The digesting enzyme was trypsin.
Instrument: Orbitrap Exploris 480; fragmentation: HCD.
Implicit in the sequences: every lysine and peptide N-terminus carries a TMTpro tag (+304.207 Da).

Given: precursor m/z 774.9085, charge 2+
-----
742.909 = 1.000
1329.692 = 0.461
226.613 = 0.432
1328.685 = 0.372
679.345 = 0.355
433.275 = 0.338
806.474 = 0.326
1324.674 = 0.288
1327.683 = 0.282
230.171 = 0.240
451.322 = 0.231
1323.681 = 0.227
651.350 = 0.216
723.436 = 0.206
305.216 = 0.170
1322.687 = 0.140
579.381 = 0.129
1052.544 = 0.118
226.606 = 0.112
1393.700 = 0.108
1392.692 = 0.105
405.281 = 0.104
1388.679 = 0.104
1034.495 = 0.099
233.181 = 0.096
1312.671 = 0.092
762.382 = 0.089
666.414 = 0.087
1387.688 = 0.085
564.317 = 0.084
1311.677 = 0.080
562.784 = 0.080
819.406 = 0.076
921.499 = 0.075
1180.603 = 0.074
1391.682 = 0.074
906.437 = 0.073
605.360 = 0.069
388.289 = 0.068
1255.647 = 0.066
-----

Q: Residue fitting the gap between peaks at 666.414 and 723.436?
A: They sit 57.022 apart, and that matches glycine (G) (residue mass 57.021).

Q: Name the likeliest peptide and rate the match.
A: QMDM[Oxidation]GSQK [high]

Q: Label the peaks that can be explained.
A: 742.91 -> precursor-CH4SO 2+, 679.35 -> b3, 433.28 -> b1, 806.47 -> y5-CH4SO, 451.32 -> y1, 651.35 -> a3, 723.44 -> y4, 305.22 -> intact tag, 579.38 -> y2, 1052.54 -> y7-CH4SO, 405.28 -> a1, 1034.50 -> b7-CH4SO, 762.38 -> b4-CH4SO, 666.41 -> y3, 564.32 -> b2, 819.41 -> b5-CH4SO, 921.50 -> y6-CH4SO, 906.44 -> b6-CH4SO